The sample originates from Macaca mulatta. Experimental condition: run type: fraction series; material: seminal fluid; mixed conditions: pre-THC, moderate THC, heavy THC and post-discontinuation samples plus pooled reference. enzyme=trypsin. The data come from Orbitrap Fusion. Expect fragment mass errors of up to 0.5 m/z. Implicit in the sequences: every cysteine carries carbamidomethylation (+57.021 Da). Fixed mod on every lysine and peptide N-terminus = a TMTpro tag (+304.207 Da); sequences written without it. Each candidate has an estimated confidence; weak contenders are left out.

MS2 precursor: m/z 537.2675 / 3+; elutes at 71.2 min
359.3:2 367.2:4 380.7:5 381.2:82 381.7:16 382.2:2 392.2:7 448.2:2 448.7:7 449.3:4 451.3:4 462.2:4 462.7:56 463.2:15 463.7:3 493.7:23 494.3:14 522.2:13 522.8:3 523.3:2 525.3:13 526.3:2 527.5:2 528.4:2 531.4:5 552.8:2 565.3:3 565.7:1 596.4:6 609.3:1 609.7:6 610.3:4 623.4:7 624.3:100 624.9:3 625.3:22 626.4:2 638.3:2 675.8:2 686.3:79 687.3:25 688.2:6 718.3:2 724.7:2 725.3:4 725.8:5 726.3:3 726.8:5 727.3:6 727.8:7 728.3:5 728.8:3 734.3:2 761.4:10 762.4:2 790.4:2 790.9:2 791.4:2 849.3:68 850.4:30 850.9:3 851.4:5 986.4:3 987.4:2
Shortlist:
  GYVHYFFGCR	99%
Modified residues: only the fixed ones | Chemical formula: C70[13C]7H105N17[15N]2O17S | Precursor mass error: -1.6 ppm | Share of listed intensity explained: 73% | Backbone bonds with an ion: 8 of 9 | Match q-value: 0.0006 | Order not shown by the fragments: none
Ions assigned:
392.2,y3
686.3,y5
849.3,y6
986.4,y7
493.7,y7^2
624.9,y9^2
525.3,b2
624.3,b3
761.4,b4
381.2,b4^2
462.7,b5^2
609.7,b7^2
638.3,b8^2
718.3,b9^2
522.2,y4-17
596.4,a3
526.3,b2 iso1
687.3,y5 iso1
762.4,b4 iso1
850.4,y6 iso1
987.4,y7 iso1